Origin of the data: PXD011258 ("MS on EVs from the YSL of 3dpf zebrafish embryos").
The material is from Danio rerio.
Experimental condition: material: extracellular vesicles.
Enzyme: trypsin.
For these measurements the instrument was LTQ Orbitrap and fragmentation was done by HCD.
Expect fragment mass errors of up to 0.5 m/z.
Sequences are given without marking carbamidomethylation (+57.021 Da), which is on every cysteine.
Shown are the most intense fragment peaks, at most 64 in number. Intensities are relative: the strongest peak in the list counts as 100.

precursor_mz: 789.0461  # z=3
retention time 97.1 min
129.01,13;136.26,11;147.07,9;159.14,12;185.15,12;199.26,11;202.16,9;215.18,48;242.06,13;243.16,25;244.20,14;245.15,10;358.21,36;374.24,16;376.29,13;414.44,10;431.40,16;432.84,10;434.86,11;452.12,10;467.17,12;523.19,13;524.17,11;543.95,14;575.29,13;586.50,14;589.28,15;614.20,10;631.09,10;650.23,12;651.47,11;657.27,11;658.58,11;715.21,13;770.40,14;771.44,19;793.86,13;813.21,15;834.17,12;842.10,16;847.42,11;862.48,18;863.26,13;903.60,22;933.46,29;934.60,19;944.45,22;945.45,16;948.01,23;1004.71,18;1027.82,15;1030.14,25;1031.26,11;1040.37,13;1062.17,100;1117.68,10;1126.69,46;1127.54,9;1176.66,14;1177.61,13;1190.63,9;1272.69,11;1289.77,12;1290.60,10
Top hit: IEDMAMM[Oxidation]THLNEPSVLYNLK (50%); or IEDMAM[Oxidation]MTHLNEPSVLYNLK (45%)
Localization is not certain.
Precursor neutral mass: 2364.116 Da
Annotated peaks for the first candidate:
| m/z | ion |
|---|---|
| 147.07 | y1 +K |
| 374.24 | y3 +NL |
| 933.46 | y8 |
| 1176.66 | y10 +NE |
| 1289.77 | y11 +L |
| 903.60 | y15^2 |
| 1004.71 | y17^2 +MA |
| 1062.17 | y18^2 +D |
| 1126.69 | y19^2 +E |
| 243.16 | b2 +IE |
| 358.21 | b3 +D |
| 1272.69 | y11-NH3 |
| 586.50 | b10-H2O^2 |
| 215.18 | a2 |
| 934.60 | y8 13C |
| 1290.60 | y11 13C |